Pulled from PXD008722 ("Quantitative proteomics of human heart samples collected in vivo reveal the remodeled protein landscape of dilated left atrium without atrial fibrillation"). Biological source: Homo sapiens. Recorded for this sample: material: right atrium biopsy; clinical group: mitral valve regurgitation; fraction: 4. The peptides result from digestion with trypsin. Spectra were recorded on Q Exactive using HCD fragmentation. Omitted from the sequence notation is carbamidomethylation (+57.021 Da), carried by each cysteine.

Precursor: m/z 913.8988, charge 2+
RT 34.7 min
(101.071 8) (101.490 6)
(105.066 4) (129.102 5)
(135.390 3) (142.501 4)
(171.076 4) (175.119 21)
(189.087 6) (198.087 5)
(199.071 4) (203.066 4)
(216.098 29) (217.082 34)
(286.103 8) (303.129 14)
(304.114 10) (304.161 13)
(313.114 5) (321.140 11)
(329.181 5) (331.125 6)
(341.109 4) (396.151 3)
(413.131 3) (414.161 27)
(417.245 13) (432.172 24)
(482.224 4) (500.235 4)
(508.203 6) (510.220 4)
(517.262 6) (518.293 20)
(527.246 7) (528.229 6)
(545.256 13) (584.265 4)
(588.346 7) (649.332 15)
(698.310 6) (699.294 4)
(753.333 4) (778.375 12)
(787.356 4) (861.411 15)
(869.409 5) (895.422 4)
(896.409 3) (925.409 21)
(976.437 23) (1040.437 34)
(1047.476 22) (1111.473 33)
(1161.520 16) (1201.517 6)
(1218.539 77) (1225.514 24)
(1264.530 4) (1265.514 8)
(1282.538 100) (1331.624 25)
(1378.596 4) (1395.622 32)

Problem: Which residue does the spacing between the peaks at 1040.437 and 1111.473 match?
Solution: The spacing of 71.036 matches alanine (A), whose residue mass is 71.037.

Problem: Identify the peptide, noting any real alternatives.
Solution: TDSQLGNADM[+15.9949]EMTLER
ID confidence: 0.99

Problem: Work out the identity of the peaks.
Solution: 1282.538 (y11), 1218.539 (y11-CH4SO), 217.082 (b2), 1040.437 (y8), 1111.473 (y9), 1395.622 (y12), 216.098 (int(SQ)), 414.161 (b4-H2O), 1331.624 (y12-CH4SO), 432.172 (b4), 1225.514 (y10), 976.437 (y8-CH4SO), 1047.476 (y9-CH4SO), 175.119 (y1), 925.409 (y7), 518.293 (y4), 1161.520 (y10-CH4SO), 649.332 (y5), 861.411 (y7-CH4SO), 417.245 (y3), 545.256 (b5), 304.161 (y2), 778.375 (y6), 304.114 (b3), 101.071 (imm. Q), 1265.514 (y11-NH3), 286.103 (b3-H2O), 527.246 (b5-H2O), 189.087 (a2), 528.229 (b5-NH3), 517.262 (a5), 331.125 (int(DSQ)), 698.310 (y12++), 329.181 (int(SQL)), 313.114 (int(DSQ-H2O)), 198.087 (int(SQ-H2O)), 787.356 (b8), 1378.596 (y12-NH3), 1264.530 (y11-H2O), 584.265 (b6-H2O), 699.294 (b7-NH3), 199.071 (b2-H2O), 753.333 (y13-H2O++), 203.066 (int(DS))

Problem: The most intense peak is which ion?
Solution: The peak at m/z 1282.538 belongs to y11, i.e. the last 11 residues (GNADMEMTLER), charge 1+.

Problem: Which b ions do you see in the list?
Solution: b2, b3, b4, b5 and b8.